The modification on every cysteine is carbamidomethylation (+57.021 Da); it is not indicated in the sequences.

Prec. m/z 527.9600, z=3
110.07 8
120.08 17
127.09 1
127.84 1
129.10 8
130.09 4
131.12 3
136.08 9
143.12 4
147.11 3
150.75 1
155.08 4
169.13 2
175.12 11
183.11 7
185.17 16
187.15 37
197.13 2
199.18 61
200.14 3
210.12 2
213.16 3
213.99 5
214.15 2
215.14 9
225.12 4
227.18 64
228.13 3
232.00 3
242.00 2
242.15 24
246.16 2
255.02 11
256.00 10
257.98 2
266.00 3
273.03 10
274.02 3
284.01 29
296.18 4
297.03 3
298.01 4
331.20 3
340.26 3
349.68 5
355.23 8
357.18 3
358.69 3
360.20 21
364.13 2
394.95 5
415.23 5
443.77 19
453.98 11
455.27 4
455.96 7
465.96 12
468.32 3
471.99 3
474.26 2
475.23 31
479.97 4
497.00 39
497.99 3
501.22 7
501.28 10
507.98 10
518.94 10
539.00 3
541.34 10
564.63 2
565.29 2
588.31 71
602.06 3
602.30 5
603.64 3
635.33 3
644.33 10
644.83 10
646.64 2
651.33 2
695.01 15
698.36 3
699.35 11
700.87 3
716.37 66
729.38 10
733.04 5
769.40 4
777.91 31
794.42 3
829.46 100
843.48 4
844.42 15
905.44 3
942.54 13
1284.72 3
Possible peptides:
1. [+43.0058]-IGNAQLLLQIDNAR (90%)
Calculated monoisotopic mass: 1580.8635 Da; Organism: Homo sapiens; Measured neutral mass: 1580.858 Da
Marked peaks: 129.10 [a1], 175.12 [y1], 246.16 [y2], 340.26 [internal LLL], 349.68 [y6-H2O²⁺], 355.23 [internal QLL], 358.69 [y6²⁺], 360.20 [y3], 415.23 [y7²⁺], 468.32 [internal QLLL], 475.23 [y4], 588.31 [y5], 698.36 [y6-H2O], 699.35 [y6-NH3], 716.37 [y6], 829.46 [y7], 942.54 [y8]

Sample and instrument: Sample organism: Homo sapiens. The spectra were recorded with HCD fragmentation.